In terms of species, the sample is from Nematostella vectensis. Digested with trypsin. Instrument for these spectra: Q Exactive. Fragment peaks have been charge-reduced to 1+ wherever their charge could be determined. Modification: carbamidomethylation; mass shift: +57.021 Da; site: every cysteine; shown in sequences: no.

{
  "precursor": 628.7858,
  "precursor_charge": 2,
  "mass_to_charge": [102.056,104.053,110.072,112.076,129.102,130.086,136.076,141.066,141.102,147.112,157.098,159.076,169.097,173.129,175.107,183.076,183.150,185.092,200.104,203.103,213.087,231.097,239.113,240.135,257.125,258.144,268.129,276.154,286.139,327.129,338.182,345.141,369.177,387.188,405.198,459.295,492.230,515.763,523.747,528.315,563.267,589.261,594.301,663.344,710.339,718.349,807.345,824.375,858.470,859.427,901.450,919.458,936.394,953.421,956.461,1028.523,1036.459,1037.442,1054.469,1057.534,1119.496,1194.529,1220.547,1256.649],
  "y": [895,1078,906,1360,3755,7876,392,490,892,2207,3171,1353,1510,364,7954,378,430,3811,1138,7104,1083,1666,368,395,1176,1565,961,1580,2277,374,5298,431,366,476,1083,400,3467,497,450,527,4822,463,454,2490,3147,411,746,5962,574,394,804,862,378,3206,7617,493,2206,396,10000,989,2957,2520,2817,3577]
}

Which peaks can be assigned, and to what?
y1 147.112, y2 276.154, y3 405.198, y4 492.230, y5 563.267, y6 710.339, y7 824.375, y8 953.421, y9 1054.469, b2 203.103, y1-H2O 129.102, y1-NH3 130.086, y2-H2O 258.144, y3-H2O 387.188, y7-NH3 807.345, y8-NH3 936.394, y9-H2O 1036.459, y9-NH3 1037.442, b2-H2O 185.092, b3-H2O 286.139, a2 175.107, internal AS-H2O 141.066, internal AS 159.076, internal TE-H2O 213.087, internal TE 231.097, internal TEN-H2O 327.129, internal TEN 345.141, immonium E 102.056

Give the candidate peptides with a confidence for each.
TTTENFASEEK
Assignment confidence: 0.99

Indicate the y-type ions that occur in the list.
y1, y2, y3, y4, y5, y6, y7, y8 and y9.

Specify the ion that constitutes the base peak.
At m/z 1054.469: y9, corresponding to the last 9 residues (TENFASEEK), charge 1+.